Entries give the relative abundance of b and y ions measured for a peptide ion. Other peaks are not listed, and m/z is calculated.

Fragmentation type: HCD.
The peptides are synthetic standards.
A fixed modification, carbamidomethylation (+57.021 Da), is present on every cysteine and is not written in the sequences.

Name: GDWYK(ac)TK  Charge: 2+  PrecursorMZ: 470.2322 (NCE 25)
147.113=0.06 (y1)
173.056=0.19 (b2)
248.160=0.16 (y2)
359.135=0.12 (b3)
384.208=0.57 (y5(2+))
418.266=0.57 (y3)
441.721=0.03 (y6(2+))
522.198=0.02 (b4)
581.329=1.00 (y4)
692.304=0.02 (b5)
767.409=0.52 (y5)

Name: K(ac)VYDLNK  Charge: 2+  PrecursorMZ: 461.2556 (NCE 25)
147.113=0.06 (y1)
261.156=0.08 (y2)
270.181=0.30 (b2)
374.240=0.11 (y3)
433.245=0.05 (b3)
489.267=0.10 (y4)
548.271=0.08 (b4)
652.330=1.00 (y5)
661.356=0.04 (b5)
751.398=0.17 (y6)
775.398=0.02 (b6)

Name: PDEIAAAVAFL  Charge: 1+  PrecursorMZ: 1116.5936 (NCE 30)
213.087=0.25 (b2)
342.130=0.95 (b3)
455.214=0.60 (b4)
526.251=0.50 (b5)
597.288=0.63 (b6)
668.325=1.00 (b7)
767.393=0.28 (b8)
838.430=0.14 (b9)

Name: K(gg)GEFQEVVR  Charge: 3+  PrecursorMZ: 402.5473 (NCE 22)
175.119=0.15 (y1)
187.132=0.04 (y3(2+))
215.108=0.02 (b3(2+))
274.187=0.35 (y2)
288.642=0.03 (b4(2+))
300.167=0.13 (b2)
315.682=0.04 (y5(2+))
352.672=0.12 (b5(2+))
373.256=0.56 (y3)
389.216=0.05 (y6(2+))
417.193=0.06 (b6(2+))
429.209=0.53 (b3)
466.727=0.01 (b7(2+))
502.298=1.00 (y4)
576.278=0.39 (b4)
630.357=0.11 (y5)
704.336=0.18 (b5)
777.425=0.01 (y6)
833.379=0.11 (b6)